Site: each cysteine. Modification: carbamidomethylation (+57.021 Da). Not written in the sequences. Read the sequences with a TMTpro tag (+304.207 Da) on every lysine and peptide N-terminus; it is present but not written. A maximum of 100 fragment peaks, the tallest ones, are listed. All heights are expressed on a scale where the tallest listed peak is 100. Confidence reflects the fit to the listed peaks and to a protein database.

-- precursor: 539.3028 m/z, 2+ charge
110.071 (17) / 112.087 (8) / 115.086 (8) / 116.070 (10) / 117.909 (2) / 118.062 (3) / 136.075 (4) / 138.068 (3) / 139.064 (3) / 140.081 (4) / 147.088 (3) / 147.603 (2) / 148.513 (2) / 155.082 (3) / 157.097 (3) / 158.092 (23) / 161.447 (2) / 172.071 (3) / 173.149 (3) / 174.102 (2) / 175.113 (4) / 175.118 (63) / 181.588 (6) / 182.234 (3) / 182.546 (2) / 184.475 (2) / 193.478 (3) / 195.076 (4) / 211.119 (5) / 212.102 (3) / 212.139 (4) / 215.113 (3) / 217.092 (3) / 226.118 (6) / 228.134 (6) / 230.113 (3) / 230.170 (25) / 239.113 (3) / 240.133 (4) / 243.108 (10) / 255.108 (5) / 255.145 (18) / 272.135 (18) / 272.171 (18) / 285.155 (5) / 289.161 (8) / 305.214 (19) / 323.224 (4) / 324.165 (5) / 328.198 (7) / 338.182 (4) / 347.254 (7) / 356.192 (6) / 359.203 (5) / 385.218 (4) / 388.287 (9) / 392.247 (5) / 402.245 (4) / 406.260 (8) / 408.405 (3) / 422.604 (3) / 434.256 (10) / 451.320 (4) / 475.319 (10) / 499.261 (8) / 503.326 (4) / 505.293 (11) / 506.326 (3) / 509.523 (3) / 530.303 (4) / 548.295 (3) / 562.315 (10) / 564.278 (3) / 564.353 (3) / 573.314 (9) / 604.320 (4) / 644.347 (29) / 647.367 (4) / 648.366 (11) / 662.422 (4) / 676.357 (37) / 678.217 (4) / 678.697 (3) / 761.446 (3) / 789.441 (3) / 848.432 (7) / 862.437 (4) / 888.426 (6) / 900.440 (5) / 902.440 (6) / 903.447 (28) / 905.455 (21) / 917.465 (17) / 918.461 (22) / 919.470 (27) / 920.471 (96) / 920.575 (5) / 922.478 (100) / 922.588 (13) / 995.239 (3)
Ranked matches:
#1 EAGNINR, 0.95
PTMs: only the fixed ones
Chemical formula: C38[13C]7H77N13[15N]2O15
Calculated mass: 1076.5899 Da
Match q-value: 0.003
Source protein: Kinesin-like protein KIF15 (Kif15, Q6P9L6)
Organism: Mus musculus
Neutral mass: 1076.591 Da
What each peak is:
112.087	imm(R-NH3)
158.092	y1-NH3
175.118	y1
243.108	internal AGN
272.135	y2-NH3
285.155	internal GNI
289.161	y2
305.214	cleaved tag
356.192	internal AGNI
385.218	y3-NH3
402.245	y3
406.260	a1
434.256	b1
499.261	y4-NH3
505.293	b2
562.315	b3
573.314	y5
644.347	y6
648.366	a4
676.357	b4
761.446	a5
789.441	b5

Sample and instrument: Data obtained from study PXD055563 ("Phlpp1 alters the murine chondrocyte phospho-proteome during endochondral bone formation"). Sample species: Mus musculus. Conditions of this sample: material: chondrocytes; extract: total protein (unenriched); fraction: 02. The protease used was trypsin. Spectra were acquired on Orbitrap Fusion Lumos.